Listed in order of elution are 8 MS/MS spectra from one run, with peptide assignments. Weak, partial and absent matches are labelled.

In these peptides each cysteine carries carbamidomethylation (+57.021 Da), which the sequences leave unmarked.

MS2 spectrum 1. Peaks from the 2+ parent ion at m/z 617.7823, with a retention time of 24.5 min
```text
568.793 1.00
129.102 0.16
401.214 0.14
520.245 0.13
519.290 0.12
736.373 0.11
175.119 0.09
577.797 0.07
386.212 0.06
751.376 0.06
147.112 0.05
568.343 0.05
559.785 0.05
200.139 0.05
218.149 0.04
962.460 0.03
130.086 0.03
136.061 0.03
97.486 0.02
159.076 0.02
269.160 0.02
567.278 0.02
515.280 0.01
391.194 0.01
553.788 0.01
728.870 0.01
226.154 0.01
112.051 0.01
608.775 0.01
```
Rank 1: SAARPSPS(+79.97)PER
Certainty: 0.70
Close rivals: SAARPS(+79.97)PSPER (prob. 0.25)
Too few site-determining ions to place the modification firmly.
Marked peaks (best match): 159.076 (b_2) | 175.119 (y_1) | 386.212 (b_4) | 401.214 (y_3) | 567.278 (y_5-H3PO4) | 568.793 (precursor-H3PO4 2+) | 608.775 (precursor-H2O 2+) | 736.373 (b_8-H3PO4) | 751.376 (y_7-H3PO4) | 962.460 (b_10-H3PO4)

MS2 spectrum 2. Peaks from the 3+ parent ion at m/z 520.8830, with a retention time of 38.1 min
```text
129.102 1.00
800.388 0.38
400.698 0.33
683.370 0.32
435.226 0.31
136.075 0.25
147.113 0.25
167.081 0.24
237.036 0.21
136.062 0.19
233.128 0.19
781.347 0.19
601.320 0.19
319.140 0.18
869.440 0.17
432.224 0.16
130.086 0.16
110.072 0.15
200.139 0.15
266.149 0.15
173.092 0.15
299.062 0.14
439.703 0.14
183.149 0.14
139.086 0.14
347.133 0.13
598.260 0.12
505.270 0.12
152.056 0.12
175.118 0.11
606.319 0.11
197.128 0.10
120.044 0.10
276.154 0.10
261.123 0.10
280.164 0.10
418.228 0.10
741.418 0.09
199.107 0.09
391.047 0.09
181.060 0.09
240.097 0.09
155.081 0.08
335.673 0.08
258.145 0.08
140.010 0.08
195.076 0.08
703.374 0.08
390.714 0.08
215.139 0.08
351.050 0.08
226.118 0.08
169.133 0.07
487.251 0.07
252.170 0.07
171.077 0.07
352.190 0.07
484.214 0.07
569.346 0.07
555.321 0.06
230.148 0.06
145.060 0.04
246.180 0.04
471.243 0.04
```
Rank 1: ESS(+79.97)PIPS(+79.97)PTSDRK
Certainty: 0.70
Close rivals: ES(+79.97)SPIPS(+79.97)PTSDRK (prob. 0.20)
Too few site-determining ions to place the modification firmly.
Marked peaks (best match): 129.102 (y_1-H2O) | 130.086 (y_1-NH3) | 147.113 (y_1) | 352.190 (y_6 2+) | 435.226 (y_8-H3PO4 2+) | 484.214 (y_8 2+) | 505.270 (y_4) | 606.319 (y_5) | 703.374 (y_6) | 869.440 (y_8-H3PO4)

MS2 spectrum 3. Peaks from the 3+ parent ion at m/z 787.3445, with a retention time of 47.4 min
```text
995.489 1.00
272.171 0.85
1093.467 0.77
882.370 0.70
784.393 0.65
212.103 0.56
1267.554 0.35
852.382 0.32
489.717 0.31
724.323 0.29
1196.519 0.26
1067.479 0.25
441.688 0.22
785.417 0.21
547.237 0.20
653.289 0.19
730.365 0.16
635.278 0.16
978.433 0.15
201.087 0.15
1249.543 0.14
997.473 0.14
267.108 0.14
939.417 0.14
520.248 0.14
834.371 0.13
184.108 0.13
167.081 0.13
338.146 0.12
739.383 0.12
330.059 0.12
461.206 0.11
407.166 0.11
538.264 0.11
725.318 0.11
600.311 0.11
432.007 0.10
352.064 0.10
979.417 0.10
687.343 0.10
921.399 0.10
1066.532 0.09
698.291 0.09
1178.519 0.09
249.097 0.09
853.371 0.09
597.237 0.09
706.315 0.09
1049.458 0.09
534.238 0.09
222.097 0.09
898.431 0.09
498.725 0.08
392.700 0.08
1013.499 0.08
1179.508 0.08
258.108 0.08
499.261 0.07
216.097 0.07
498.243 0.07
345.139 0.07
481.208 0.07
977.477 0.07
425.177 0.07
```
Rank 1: EHASIDAQSGAEAPNPSTSAS(+79.97)PR
Certainty: 0.95
Close rivals: EHASIDAQSGAEAPNPSTS(+79.97)ASPR (prob. 0.05)
Too few site-determining ions to place the modification firmly.
Modifications: phosphorylation on S21
Monoisotopic mass: 2359.0078 Da
Marked peaks (best match): 184.108 (internal-PN-CO) | 201.087 (internal-AE) | 212.103 (internal-PN) | 216.097 (internal-QS) | 249.097 (b_2-H2O) | 258.108 (internal-GAE) | 267.108 (b_2) | 272.171 (y_2) | 338.146 (b_3) | 345.139 (internal-SGAE) | 392.700 (y_8-H3PO4 2+) | 407.166 (b_4-H2O) | 425.177 (b_4) | 441.688 (y_8 2+) | 461.206 (b_9-H2O 2+) | 489.717 (b_10-H2O 2+) | 498.243 (y_10-H3PO4 2+) | 498.725 (b_10 2+) | 499.261 (y_5-H3PO4) | 520.248 (b_5-H2O) | 534.238 (b_11 2+) | 538.264 (b_5) | 547.237 (y_10 2+) | 597.237 (y_5) | 600.311 (y_6-H3PO4) | 635.278 (b_6-H2O) | 653.289 (b_6) | 687.343 (y_7-H3PO4) | 698.291 (y_6) | 706.315 (b_7-H2O) | 724.323 (b_7) | 784.393 (y_8-H3PO4) | 834.371 (b_8-H2O) | 852.382 (b_8) | 882.370 (y_8) | 898.431 (y_9-H3PO4) | 921.399 (b_9-H2O) | 939.417 (b_9) | 978.433 (b_10-H2O) | 979.417 (b_10-NH3) | 995.489 (y_10-H3PO4) | 1049.458 (b_11-H2O) | 1066.532 (y_11-H3PO4) | 1067.479 (b_11) | 1093.467 (y_10) | 1178.519 (b_12-H2O) | 1196.519 (b_12) | 1249.543 (b_13-H2O) | 1267.554 (b_13)

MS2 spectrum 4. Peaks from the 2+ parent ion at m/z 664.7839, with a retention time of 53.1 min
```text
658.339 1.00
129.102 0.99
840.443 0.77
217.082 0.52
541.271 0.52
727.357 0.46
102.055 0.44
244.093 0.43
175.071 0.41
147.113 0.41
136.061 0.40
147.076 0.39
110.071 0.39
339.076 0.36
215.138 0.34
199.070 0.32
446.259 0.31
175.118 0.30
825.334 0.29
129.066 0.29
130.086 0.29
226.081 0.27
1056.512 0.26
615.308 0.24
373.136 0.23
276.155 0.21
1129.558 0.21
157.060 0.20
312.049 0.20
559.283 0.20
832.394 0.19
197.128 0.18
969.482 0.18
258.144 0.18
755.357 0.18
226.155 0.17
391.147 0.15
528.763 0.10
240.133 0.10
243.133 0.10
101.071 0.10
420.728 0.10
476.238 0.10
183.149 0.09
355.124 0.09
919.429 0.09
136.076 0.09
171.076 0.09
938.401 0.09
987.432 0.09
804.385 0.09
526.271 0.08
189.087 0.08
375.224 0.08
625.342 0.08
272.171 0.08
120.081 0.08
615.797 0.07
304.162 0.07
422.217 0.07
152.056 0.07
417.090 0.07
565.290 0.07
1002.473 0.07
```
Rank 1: SSSELS(+79.97)PDAVEK
Certainty: 0.99
Modifications: phosphorylation on S6
Monoisotopic mass: 1327.5545 Da
Marked peaks: 102.055 (imm E) | 129.102 (y_1-H2O) | 130.086 (y_1-NH3) | 147.076 (a_2) | 147.113 (y_1) | 157.060 (b_2-H2O) | 175.071 (b_2) | 189.087 (internal-SE-CO) | 199.070 (internal-SE-H2O) | 215.138 (internal-EL-CO) | 217.082 (internal-SE) | 243.133 (internal-EL) | 244.093 (b_3-H2O) | 258.144 (y_2-H2O) | 276.155 (y_2) | 373.136 (b_4-H2O) | 375.224 (y_3) | 391.147 (b_4) | 420.728 (y_8-H3PO4 2+) | 446.259 (y_4) | 528.763 (y_10-H3PO4 2+) | 615.797 (precursor-H3PO4 2+) | 658.339 (y_6) | 727.357 (y_7-H3PO4) | 825.334 (y_7) | 840.443 (y_8-H3PO4) | 969.482 (y_9-H3PO4) | 1056.512 (y_10-H3PO4)

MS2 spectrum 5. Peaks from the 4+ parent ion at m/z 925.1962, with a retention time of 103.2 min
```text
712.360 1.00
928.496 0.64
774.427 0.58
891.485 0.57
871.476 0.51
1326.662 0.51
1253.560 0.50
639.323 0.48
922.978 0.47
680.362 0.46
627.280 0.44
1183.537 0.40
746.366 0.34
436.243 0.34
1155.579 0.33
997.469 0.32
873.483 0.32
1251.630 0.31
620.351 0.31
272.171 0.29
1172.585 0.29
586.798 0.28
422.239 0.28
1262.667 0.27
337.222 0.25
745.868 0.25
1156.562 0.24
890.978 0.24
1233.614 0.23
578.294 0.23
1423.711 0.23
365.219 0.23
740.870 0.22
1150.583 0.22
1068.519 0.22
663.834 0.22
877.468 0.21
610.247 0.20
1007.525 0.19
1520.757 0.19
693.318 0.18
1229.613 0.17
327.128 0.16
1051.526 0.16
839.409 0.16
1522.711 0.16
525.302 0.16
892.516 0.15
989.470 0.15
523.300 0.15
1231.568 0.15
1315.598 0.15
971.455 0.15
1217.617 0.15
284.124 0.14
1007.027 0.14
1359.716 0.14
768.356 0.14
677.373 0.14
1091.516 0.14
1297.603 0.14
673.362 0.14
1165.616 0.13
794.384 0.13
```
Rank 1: EKVVS(+79.97)PPATPDNPADSPAPGPLGPPGPM(+15.99)GPPGPPGPPR
Certainty: 0.90
Modifications: phosphorylation on S5 and oxidation on M28
Monoisotopic mass: 3696.7647 Da
Marked peaks: 272.171 (y_2) | 284.124 (internal-PAD) | 327.128 (internal-PDN) | 365.219 (internal-PGPL) | 422.239 (internal-PGPLG) | 436.243 (y_9 2+) | 523.300 (y_5) | 525.302 (b_5-H3PO4) | 586.798 (y_12 2+) | 610.247 (internal-PDNPAD) | 620.351 (y_6) | 663.834 (y_14 2+) | 677.373 (y_7) | 680.362 (y_15-CH4SO 2+) | 712.360 (y_15 2+) | 740.870 (y_16 2+) | 774.427 (y_8) | 794.384 (b_16-H3PO4 2+) | 871.476 (y_9) | 890.978 (y_20-CH4SO 2+) | 891.485 (b_9-H3PO4) | 922.978 (y_20 2+) | 928.496 (y_10) | 971.455 (b_9-H2O) | 989.470 (b_9) | 1007.027 (y_22 2+) | 1007.525 (y_22 2+ isotope) | 1068.519 (b_10-H2O) | 1165.616 (y_13-CH4SO) | 1172.585 (y_12) | 1183.537 (b_11-H2O) | 1217.617 (b_12-H3PO4) | 1229.613 (y_13) | 1262.667 (y_14-CH4SO) | 1315.598 (b_12) | 1326.662 (y_14) | 1359.716 (y_15-CH4SO) | 1423.711 (y_15)

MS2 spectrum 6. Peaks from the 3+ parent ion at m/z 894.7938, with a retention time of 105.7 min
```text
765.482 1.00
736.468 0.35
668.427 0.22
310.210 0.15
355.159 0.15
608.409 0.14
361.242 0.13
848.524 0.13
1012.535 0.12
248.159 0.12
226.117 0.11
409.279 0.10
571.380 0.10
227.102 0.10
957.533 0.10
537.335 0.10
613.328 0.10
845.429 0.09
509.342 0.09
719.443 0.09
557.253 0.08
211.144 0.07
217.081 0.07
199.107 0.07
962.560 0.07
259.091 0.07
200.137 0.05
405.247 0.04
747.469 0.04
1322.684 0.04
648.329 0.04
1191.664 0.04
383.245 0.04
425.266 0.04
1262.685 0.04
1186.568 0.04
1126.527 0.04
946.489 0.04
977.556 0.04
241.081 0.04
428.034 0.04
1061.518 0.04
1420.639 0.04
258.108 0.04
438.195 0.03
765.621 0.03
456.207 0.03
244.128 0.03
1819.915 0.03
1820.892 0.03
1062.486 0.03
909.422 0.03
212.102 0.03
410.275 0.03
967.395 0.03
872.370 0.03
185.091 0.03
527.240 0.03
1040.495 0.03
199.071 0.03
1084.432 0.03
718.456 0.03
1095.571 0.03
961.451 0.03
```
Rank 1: KAPLVVQPEQTASEEET(+79.97)PPPLLTK
Certainty: 0.99
Modifications: phosphorylation on T17
Monoisotopic mass: 2681.3565 Da
Marked peaks: 199.071 (internal-SE-H2O) | 199.107 (internal-PE-CO) | 200.137 (b_2) | 211.144 (internal-PL) | 217.081 (internal-SE) | 226.117 (internal-QP) | 227.102 (internal-PE) | 241.081 (internal-EE-H2O) | 248.159 (y_2) | 258.108 (internal-EQ) | 259.091 (internal-EE) | 310.210 (internal-PLV) | 355.159 (internal-QPE) | 361.242 (y_3) | 383.245 (y_7 2+) | 405.247 (internal-PPPL) | 409.279 (internal-PLVV) | 410.275 (b_4) | 456.207 (internal-PEQT) | 509.342 (b_5) | 527.240 (internal-PEQTA) | 537.335 (internal-PLVVQ) | 571.380 (y_5) | 608.409 (b_6) | 668.427 (y_6) | 718.456 (b_7-H2O) | 719.443 (b_7-NH3) | 736.468 (b_7) | 747.469 (y_7-H2O) | 765.482 (y_7) | 848.524 (y_8-H3PO4) | 946.489 (y_8) | 962.560 (b_9) | 977.556 (y_9-H3PO4) | 1186.568 (y_10-H2O) | 1191.664 (b_11) | 1322.684 (y_12-H3PO4)

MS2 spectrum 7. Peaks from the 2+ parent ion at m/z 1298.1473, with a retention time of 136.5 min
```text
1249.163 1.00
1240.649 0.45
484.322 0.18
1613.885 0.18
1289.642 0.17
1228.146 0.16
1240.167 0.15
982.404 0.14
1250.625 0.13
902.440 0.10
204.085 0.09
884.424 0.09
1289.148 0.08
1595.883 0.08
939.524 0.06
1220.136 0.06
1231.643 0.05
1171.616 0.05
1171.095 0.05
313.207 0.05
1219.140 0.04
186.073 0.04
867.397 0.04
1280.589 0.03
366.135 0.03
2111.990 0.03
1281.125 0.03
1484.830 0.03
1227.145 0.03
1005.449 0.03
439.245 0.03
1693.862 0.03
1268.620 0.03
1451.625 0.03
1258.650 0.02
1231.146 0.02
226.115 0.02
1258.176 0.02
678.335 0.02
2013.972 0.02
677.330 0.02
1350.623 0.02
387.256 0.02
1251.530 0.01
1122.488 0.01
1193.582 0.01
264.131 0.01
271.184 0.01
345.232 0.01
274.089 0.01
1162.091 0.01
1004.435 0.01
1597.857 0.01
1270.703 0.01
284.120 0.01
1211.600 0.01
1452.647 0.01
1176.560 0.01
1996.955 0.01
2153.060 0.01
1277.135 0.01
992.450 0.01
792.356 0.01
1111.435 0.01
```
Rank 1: RRGS(+79.97)SGSVDETLFALPAASEPVIR
Certainty: 0.40
Close rivals: RRGSS(+79.97)GSVDETLFALPAASEPVIR (prob. 0.25); RRGSSGS(+79.97)VDETLFALPAASEPVIR (prob. 0.25)
Too few site-determining ions to place the modification firmly.
Marked peaks (best match): 313.207 (b_2) | 439.245 (b_4-H3PO4) | 484.322 (y_4) | 867.397 (b_8) | 884.424 (b_9-H3PO4) | 939.524 (y_9) | 982.404 (b_9) | 1111.435 (b_10) | 1162.091 (b_23-H3PO4 2+) | 1171.095 (y_23-H3PO4 2+) | 1211.600 (y_23-NH3 2+) | 1249.163 (precursor-H3PO4 2+) | 1270.703 (y_12) | 1289.148 (precursor-H2O 2+) | 1289.642 (precursor-NH3 2+) | 1484.830 (y_14) | 1595.883 (y_15-H2O) | 1613.885 (y_15) | 2013.972 (b_20-H3PO4) | 2111.990 (b_20)

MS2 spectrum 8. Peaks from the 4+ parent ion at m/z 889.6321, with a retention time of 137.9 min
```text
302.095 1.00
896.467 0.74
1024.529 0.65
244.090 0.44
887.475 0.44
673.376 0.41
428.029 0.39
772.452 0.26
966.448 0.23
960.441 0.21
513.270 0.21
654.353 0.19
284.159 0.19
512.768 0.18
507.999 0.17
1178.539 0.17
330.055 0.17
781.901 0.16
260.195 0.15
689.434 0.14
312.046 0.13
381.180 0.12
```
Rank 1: GEDAGMS(+79.97)SEDDGLPRS(+79.97)PPEMSLLHDVGPGTTIK
Certainty: 0.20
Close rivals: GEDAGMSS(+79.97)EDDGLPRS(+79.97)PPEMSLLHDVGPGTTIK (prob. 0.20); GEDAGMSSEDDGLPRS(+79.97)PPEMS(+79.97)LLHDVGPGTTIK (prob. 0.10); something unlisted (prob. 0.50)
Too few site-determining ions to place the modification firmly.
Marked peaks (best match): 244.090 (internal-DAG) | 260.195 (y_2) | 302.095 (b_3) | 512.768 (y_10 2+) | 513.270 (y_10 2+ isotope) | 673.376 (y_7) | 772.452 (y_8) | 887.475 (y_9) | 896.467 (y_17 2+) | 1024.529 (y_10)

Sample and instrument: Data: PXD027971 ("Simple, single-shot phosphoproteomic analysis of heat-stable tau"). Species listed for the study: Macaca mulatta and Rattus norvegicus. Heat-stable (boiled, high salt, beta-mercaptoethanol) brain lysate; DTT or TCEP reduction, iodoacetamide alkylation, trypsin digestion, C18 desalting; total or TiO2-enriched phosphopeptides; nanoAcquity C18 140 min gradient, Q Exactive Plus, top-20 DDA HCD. Sample conditions: material: dorsolateral prefrontal cortex; time: 7 years of age; age group: young; extract: heat-stable fraction, TiO2 phosphopeptide enrichment. Proteins were digested with trypsin.